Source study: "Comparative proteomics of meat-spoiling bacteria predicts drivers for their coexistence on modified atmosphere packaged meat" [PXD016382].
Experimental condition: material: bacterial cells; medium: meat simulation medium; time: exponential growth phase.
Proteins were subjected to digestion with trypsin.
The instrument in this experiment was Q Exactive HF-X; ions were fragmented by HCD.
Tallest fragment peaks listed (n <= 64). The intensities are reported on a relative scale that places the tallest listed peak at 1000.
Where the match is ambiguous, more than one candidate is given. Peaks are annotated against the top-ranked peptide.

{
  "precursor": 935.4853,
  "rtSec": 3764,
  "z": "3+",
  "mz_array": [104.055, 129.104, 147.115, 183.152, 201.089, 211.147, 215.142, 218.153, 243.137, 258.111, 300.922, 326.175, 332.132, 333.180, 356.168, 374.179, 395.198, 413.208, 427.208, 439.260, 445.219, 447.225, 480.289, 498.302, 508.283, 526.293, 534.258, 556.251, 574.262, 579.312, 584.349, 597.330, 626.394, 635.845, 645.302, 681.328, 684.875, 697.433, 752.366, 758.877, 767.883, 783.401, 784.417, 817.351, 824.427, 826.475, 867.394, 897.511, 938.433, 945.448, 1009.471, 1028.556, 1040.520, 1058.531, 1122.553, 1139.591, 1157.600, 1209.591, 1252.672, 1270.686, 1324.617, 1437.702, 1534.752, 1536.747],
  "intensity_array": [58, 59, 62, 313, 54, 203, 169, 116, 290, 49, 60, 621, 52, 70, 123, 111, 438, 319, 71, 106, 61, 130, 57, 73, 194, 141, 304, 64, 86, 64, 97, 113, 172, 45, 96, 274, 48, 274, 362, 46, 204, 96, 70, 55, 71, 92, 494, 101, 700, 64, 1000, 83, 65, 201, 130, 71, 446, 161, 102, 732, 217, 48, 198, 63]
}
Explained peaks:
147.115: y(1)
218.153: y(2)
333.180: y(3)
447.225: y(4)
534.258: y(5)
681.328: y(6)
752.366: y(7)
867.394: y(8)
938.433: y(9)
1009.471: y(10)
1122.553: y(11)
1209.591: y(12)
1324.617: y(13)
1437.702: y(14)
1534.752: y(15)
767.883: y(15)(2+)
824.427: y(16)(2+)
243.137: b(2)
374.179: b(3)
445.219: b(4)
574.262: b(5)
645.302: b(6)
817.351: b(8)
945.448: b(9)
1058.531: b(10)
1157.600: b(11)
1270.686: b(12)
635.845: b(12)(2+)
129.104: y(1)-18
758.877: y(15)-18(2+)
356.168: b(3)-18
427.208: b(4)-18
556.251: b(5)-18
1040.520: b(10)-18
1139.591: b(11)-18
1252.672: b(12)-18
215.142: a(2)
183.152: int LP-28
201.089: int AE
211.147: int LP
258.111: int EAG
326.175: int PID
332.132: int MAE
413.208: int PIDS
439.260: int LPID
526.293: int PIDSI
597.330: int PIDSIA
104.055: immonium M
First choice: ELMAEAGDKLVLPIDSIAADAFSNDAK
Chance of being right: 99%
Modifications: none; Molecular formula: C122H198N30O43S; Theoretical neutral mass: 2803.3950 Da; Error: +13.9 ppm; Explained intensity: 83%; Cleavages seen: 24 of 26; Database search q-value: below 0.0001; Protein: Phosphoglycerate kinase (pgk, A0A9Q3SV66); Precursor neutral mass: 2803.434 Da; Order not fixed by the main ion series: E1-L2, G7-D8